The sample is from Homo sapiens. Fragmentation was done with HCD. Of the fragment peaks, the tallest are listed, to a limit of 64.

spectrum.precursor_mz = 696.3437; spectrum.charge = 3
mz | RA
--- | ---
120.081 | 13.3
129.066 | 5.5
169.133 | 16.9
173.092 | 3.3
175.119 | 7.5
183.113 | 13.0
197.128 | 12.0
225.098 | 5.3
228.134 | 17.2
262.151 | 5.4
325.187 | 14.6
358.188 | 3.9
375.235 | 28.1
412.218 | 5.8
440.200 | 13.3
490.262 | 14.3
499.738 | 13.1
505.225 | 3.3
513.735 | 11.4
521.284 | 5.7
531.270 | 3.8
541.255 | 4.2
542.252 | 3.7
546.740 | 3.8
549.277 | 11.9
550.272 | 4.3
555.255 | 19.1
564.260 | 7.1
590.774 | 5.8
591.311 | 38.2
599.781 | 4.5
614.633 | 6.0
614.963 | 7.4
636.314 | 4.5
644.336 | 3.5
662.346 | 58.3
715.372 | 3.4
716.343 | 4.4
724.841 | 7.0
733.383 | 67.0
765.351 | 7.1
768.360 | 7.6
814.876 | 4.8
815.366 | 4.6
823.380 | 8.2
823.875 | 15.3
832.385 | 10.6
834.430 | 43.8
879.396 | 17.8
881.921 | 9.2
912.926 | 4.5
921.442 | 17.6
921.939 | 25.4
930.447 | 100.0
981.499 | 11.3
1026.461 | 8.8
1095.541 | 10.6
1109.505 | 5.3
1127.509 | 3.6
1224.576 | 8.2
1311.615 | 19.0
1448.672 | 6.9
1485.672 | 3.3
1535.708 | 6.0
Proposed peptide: GAVPVQSHSENFTAATDLSR - 0.99
Modified residues: none | Elemental formula: C88H139N27O32 | Calculated monoisotopic mass: 2086.0079 Da | Matched intensity: 77% | Bonds covered: 18 of 19 | Protein match: Tumor necrosis factor receptor superfamily member 19 (TNFRSF19, Q9NS68) | Position in protein: 358-377 | Neutral mass: 2086.009 Da | Residues whose order the peaks leave open: G1-A2
Assigned peaks:
- 120.081: immonium F
- 129.066: b2
- 169.133: int. VP-28
- 173.092: int. TA
- 175.119: y1
- 197.128: int. VP
- 225.098: int. SH
- 228.134: b3
- 262.151: y2
- 325.187: b4
- 358.188: y7-18^2+
- 375.235: y3
- 412.218: int. PVQS
- 490.262: y4
- 549.277: int. PVQSH
- 591.311: y5
- 636.314: int. PVQSHS
- 644.336: y6-18
- 662.346: y6
- 715.372: y7-18
- 724.841: y13^2+
- 733.383: y7
- 768.360: y14^2+
- 823.380: y15-18^2+
- 823.875: y15-17^2+
- 832.385: y15^2+
- 834.430: y8
- 881.921: y16^2+
- 921.442: y17-18^2+
- 921.939: y17-17^2+
- 930.447: y17^2+
- 981.499: y9
- 1095.541: y10
- 1224.576: y11
- 1311.615: y12
- 1448.672: y13
- 1535.708: y14